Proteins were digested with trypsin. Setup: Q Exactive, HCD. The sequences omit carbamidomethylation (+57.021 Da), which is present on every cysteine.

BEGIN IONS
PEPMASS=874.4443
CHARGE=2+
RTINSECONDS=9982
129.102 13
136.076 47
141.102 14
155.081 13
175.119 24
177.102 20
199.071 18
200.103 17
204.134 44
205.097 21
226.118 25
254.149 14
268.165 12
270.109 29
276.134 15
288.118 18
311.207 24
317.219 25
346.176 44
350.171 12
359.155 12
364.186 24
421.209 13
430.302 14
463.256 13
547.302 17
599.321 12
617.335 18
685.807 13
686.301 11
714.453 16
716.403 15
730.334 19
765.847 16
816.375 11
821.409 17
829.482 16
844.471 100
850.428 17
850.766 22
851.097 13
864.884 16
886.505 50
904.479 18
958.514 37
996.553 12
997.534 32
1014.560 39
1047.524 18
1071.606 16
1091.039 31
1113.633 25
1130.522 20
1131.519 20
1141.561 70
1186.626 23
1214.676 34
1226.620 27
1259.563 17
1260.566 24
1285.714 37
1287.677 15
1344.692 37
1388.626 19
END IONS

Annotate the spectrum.
175.119 is y1 +R, 547.302 is y4 +MQI, 844.471 is y7 +PSL, 958.514 is y8 +N, 1071.606 is y9 +L, 1186.626 is y10 +D, 1287.677 is y11 +T, 1344.692 is y12 +G, 205.097 is b2 +GF, 276.134 is b3 +A, 177.102 is a2

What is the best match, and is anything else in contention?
{"GFAQGTDLNPSLMQIR": "high, 99%"}

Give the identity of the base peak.
At m/z 844.471 the ion is y7, which denotes the last 7 residues (PSLMQIR), charge 1+.

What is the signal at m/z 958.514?
The ion y8 gives the peak at m/z 958.514; it corresponds to the last 8 residues (NPSLMQIR), charge 1+.